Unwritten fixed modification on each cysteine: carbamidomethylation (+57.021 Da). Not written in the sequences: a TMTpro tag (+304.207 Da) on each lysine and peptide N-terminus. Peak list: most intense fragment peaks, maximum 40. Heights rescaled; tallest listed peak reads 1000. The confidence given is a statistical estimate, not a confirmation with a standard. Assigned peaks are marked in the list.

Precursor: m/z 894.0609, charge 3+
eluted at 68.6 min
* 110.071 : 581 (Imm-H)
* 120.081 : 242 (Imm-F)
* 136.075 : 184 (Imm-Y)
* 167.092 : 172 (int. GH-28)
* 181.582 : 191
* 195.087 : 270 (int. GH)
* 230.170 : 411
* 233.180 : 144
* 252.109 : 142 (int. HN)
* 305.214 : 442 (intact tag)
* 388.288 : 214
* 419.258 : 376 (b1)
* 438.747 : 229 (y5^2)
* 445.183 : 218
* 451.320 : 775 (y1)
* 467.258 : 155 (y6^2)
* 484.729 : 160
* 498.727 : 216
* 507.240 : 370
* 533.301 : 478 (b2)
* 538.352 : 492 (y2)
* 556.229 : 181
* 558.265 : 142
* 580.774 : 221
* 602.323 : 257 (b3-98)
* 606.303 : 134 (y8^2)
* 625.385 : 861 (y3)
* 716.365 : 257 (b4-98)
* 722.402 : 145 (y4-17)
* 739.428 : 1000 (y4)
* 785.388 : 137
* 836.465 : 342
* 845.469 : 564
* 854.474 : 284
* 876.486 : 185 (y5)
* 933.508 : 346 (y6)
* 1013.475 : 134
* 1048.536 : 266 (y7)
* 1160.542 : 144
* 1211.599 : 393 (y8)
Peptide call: NNS[Phospho]NS[Phospho]NNFIYDGHNSSK (confident, 99%)
Formula: C94[13C]14H166N28[15N]4O43P2
Theoretical neutral mass: 2679.1613 Da
Error: -0.2 ppm
Organism: Plasmodium falciparum
Observed mass: 2679.161 Da

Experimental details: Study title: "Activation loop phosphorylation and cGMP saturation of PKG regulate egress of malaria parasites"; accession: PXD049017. Taxon: Plasmodium falciparum 3D7. Protein digestion was performed with trypsin. MS instrument: Orbitrap Eclipse | fragmentation: HCD.